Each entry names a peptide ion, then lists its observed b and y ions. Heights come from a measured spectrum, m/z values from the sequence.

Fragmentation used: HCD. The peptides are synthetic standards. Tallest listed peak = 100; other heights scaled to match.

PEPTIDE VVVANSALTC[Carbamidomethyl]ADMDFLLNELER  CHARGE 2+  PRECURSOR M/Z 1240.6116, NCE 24
175.119;20 y1,199.144;19 b2,298.213;24 b3,304.162;21 y2,
369.250;19 b4,417.246;26 y3,483.293;20 b5,546.288;24 y4,
570.325;16 b6,641.362;25 b7,660.331;74 y5,754.446;34 b8,
773.415;58 y6,855.493;21 b9,886.499;48 y7,1015.524;5 b10,
1033.568;24 y8,1056.490;8 y18++,1086.561;11 b11,1092.009;17 y19++,
1141.543;9 y20++,1148.595;31 y9,1201.588;11 b12,1279.635;24 y10,
1332.629;6 b13,1394.662;41 y11,1447.656;9 b14,1465.699;40 y12,
1594.724;5 b15,1625.730;65 y13,1707.808;8 b16,1726.777;100 y14,
1820.892;5 b17,1839.862;38 y15,1910.899;21 y16,1997.931;12 y17

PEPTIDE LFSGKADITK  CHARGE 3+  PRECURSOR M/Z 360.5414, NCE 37
147.113;100 y1,248.160;62 y2,261.160;3 b2,338.205;6 y6++,
348.192;3 b3,361.245;26 y3,366.716;8 y7++,410.232;8 y8++,
476.271;14 y4,547.309;44 y5,675.404;7 y6,732.425;9 y7,
819.457;8 y8

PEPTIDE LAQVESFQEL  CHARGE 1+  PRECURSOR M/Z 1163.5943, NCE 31
132.102;7 y1,185.128;13 b2,313.187;100 b3,389.203;12 y3,
412.255;31 b4,536.271;6 y4,541.298;21 b5,628.330;19 b6,
775.398;12 b7,903.457;6 b8,1032.500;5 b9

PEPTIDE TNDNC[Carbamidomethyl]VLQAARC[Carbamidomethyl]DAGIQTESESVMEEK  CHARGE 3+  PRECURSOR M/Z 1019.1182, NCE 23
147.113;8 y1,216.098;16 b2,276.155;16 y2,331.125;16 b3,
405.198;12 y3,445.168;20 b4,536.238;32 y4,605.198;20 b5,
635.307;12 y5,648.785;20 y11++,702.311;8 b12++,704.267;8 b6,
722.339;20 y6,759.825;20 b13++,795.343;16 b14++,817.351;12 b7,
823.854;32 b15++,851.382;20 y7,880.396;40 b16++,938.414;48 y8,
944.425;44 b17++,945.409;28 b8,984.935;40 y17++,994.949;16 b18++,
1016.447;8 b9,1020.454;20 y18++,1055.973;64 y19++,1067.456;36 y9,
1120.002;56 y20++,1167.508;8 b21++,1168.504;100 y10,1176.544;80 y21++,
1226.078;36 y22++,1243.585;12 b11,1296.562;88 y11,1306.094;24 y23++,
1363.115;28 y24++,1409.646;12 y12,1420.628;28 y25++,1466.668;20 y13,
1518.642;8 b13,1589.679;8 b14,1759.785;8 b16

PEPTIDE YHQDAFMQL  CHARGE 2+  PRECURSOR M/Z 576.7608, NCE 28
132.102;10 y1,260.160;15 y2,301.130;7 b2,381.664;3 b6++,
391.201;4 y3,429.188;4 b3,447.184;5 b7++,511.213;2 b8++,
544.215;5 b4,615.252;24 b5,762.321;100 b6,893.361;43 b7,
1021.420;11 b8

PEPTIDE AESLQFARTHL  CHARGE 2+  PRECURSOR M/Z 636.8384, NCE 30
132.102;4 y1,201.087;43 b2,269.161;23 y2,288.119;54 b3,
370.208;12 y3,401.203;12 b4,436.741;19 y7++,493.283;30 y8++,
526.310;19 y4,529.262;12 b5,536.799;59 y9++,571.291;27 b10++,
597.347;39 y5,601.320;12 y10++,744.415;100 y6,872.474;92 y7,
903.468;15 b8,985.558;15 y8,1004.516;22 b9,1072.590;34 y9

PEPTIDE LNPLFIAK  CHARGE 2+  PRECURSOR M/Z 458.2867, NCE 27
147.113;3 y1,218.150;4 y2,228.134;33 b2,331.234;6 y3,
344.723;47 y6++,401.745;2 y7++,478.302;12 y4,591.386;6 y5,
688.439;100 y6,802.482;6 y7

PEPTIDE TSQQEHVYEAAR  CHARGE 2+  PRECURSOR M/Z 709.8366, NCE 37
175.119;32 y1,189.087;10 b2,246.156;8 y2,317.146;5 b3,
317.193;38 y3,423.217;18 y7++,445.204;9 b4,446.236;25 y4,
487.738;3 y8++,551.767;2 y9++,574.247;8 b5,609.299;100 y5,
615.797;2 y10++,659.313;11 y11++,708.367;78 y6,711.306;18 b6,
810.374;8 b7,845.426;92 y7,973.437;2 b8,974.469;58 y8,
1102.528;39 y9,1230.586;7 y10

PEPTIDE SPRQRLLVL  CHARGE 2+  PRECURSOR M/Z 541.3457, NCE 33
132.102;48 y1,185.092;11 b2,231.170;48 y2,313.180;54 b5++,
341.193;16 b3,369.722;12 b6++,426.264;54 b7++,449.303;23 y7++,
475.798;100 b8++,497.830;30 y8++,613.440;25 y5,741.498;50 y6

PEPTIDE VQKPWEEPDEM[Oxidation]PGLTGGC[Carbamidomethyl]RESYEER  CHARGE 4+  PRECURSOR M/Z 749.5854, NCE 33
175.119;10 y1,228.134;13 b2,304.162;17 y2,537.579;5 y14+++,
619.788;1 b10++,621.762;6 y10++,639.361;2 b5,672.286;16 y11++,
683.299;4 y5,700.298;2 y18+++,728.828;10 y12++,741.832;2 b12++,
757.339;19 y13++,768.404;2 b6,805.865;100 y14++,879.383;5 y15++,
897.446;5 b7,923.402;1 y23+++,943.904;3 y16++,1001.417;3 y17++,
1049.944;4 y18++,1109.526;3 b9,1238.569;1 b10

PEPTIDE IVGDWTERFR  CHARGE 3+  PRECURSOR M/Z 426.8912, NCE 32
175.119;10 y1,213.160;6 b2,239.648;7 y3++,322.187;4 y2,
354.693;2 y5++,447.733;69 y6++,478.288;3 y3,505.246;4 y7++,
533.757;100 y8++,583.291;63 y9++,708.379;2 y5